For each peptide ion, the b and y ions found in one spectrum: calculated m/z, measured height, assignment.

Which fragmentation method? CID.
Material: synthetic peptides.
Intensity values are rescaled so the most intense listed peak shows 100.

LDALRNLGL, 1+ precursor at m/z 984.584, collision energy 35
569.341 3 b5
572.352 1 y5
683.383 3 b6
756.473 100 y7
796.468 1 b7
853.489 10 b8
871.500 11 y8

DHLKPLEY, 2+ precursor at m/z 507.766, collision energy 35
182.081 31 y1
247.640 1 b4(2+)
253.093 81 b2
296.166 6 b5(2+)
311.124 5 y2
352.708 3 b6(2+)
366.177 48 b3
417.229 100 b7(2+)
424.208 2 y3
450.253 69 y7(2+)
494.272 11 b4
521.261 30 y4
649.356 47 y5
704.409 23 b6
762.440 76 y6
833.452 45 b7

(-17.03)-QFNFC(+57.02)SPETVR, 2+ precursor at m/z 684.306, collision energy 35
259.108 3 b2
274.187 7 y2
373.151 37 b3
375.235 17 y3
498.234 9 y8(2+)
504.278 5 y4
520.219 95 b4
555.256 20 y9(2+)
601.330 100 y5
628.790 6 y10(2+)
688.362 5 y6
767.282 23 b6
848.393 82 y7
993.377 7 b8
995.461 11 y8
1094.425 6 b9
1109.504 3 y9
1193.493 17 b10

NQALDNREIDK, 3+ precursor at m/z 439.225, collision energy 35
243.109 11 b2
314.146 3 b3
387.709 25 y6(2+)
445.222 4 y7(2+)
501.764 26 y8(2+)
537.283 100 y9(2+)
542.257 5 b5
585.281 1 b10(2+)
601.312 2 y10(2+)